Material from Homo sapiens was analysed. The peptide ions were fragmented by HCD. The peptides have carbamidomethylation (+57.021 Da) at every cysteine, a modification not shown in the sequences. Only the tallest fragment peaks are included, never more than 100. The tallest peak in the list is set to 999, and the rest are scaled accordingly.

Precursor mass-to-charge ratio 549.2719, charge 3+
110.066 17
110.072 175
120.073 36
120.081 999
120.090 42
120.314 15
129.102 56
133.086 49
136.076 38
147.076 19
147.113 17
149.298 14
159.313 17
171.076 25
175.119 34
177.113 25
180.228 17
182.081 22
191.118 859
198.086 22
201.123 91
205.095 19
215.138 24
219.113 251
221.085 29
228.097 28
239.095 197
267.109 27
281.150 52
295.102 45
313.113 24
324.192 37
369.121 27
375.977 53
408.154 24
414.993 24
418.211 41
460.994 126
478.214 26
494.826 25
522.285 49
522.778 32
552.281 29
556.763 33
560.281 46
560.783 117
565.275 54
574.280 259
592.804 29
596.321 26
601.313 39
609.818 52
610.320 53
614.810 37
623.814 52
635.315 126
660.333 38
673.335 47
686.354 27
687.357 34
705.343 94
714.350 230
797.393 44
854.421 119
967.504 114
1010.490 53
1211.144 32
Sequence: AFGTSSQLGHLEHVY (0.99)
PTMs: none | Calculated monoisotopic mass: 1644.7896 Da | Error: +2.6 ppm | Explained intensity: 59% | Source protein: Zinc finger protein 19 (ZNF19, P17023) | Position in protein: 421-435 | Order taken from the database: A1-F2, G3-T4, S5-Q7, L11-E12
Fragment assignments: 110.072 imm(H) | 120.081 imm(F) | 136.076 imm(Y) | 182.081 y1 | 191.118 a2 | 219.113 b2 | 267.109 int(EH) | 281.150 y2 | 418.211 y3 | 614.810 b12++ | 635.315 y11++ | 660.333 y5 | 705.343 y13-H2O++ | 714.350 y13++ | 797.393 y6 | 854.421 y7 | 967.504 y8